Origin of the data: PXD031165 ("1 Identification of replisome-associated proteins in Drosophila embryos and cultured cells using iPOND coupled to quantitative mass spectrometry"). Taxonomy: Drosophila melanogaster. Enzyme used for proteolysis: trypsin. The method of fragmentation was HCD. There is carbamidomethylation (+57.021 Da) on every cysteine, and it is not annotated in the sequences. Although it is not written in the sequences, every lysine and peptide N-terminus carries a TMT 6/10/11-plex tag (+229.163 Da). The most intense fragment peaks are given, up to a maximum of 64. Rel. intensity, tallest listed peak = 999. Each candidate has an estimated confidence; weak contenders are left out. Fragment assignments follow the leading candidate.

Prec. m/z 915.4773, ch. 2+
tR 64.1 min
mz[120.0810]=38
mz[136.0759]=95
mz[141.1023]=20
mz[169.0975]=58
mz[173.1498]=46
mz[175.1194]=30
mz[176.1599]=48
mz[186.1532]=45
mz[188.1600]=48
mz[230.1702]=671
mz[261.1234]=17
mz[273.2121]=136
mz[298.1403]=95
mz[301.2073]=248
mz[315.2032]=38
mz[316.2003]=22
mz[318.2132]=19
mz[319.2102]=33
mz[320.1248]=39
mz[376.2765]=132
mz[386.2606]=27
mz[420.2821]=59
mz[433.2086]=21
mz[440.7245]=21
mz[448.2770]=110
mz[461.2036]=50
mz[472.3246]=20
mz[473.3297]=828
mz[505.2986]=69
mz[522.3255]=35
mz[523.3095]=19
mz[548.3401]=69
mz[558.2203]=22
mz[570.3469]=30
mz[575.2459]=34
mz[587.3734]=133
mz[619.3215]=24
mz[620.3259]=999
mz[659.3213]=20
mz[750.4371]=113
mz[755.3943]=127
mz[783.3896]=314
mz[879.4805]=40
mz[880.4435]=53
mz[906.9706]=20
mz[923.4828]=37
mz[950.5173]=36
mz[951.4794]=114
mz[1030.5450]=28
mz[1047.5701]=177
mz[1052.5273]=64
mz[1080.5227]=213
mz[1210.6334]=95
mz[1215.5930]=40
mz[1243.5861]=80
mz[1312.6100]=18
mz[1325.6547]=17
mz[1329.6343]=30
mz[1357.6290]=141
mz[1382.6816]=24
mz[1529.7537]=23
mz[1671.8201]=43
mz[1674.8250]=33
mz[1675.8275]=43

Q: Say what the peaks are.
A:
| m/z | ion |
|---|---|
| 376.2765 | y(1) +K |
| 473.3297 | y(2) +P |
| 587.3734 | y(3) +N |
| 750.4371 | y(4) +Y |
| 879.4805 | y(5) +E |
| 950.5173 | y(6) +A |
| 1047.5701 | y(7) +P |
| 1210.6334 | y(8) +Y |
| 1325.6547 | y(9) +D |
| 1382.6816 | y(10) +G |
| 1529.7537 | y(11) +F |
| 301.2073 | b(1) +A |
| 448.2770 | b(2) +F |
| 505.2986 | b(3) +G |
| 620.3259 | b(4) +D |
| 783.3896 | b(5) +Y |
| 880.4435 | b(6) +P |
| 951.4794 | b(7) +A |
| 1080.5227 | b(8) +E |
| 1243.5861 | b(9) +Y |
| 1357.6290 | b(10) +N |
| 570.3469 | y(3)-NH3 |
| 1030.5450 | y(7)-NH3 |
| 273.2121 | a(1) |
| 420.2821 | a(2) |
| 755.3943 | a(5) |
| 923.4828 | a(7) |
| 1052.5273 | a(8) |
| 1215.5930 | a(9) |
| 1329.6343 | a(10) |
| 906.9706 | prec-NH3^2 |
| 141.1023 | int(PA-CO) |
| 169.0975 | int(PA) |
| 261.1234 | int(YP) |
| 298.1403 | int(PAE) |
| 320.1248 | int(FGD) |
| 461.2036 | int(YPAE) |
| 575.2459 | int(PAEYN) |
| 120.0810 | immonium F |
| 136.0759 | immonium Y |
| 230.1702 | intact tag |

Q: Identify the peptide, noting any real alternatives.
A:
* AFGDYPAEYNPK (confident)

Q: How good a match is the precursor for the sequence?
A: Using the theoretical m/z of 915.4773, one obtains an error of -0.1 ppm.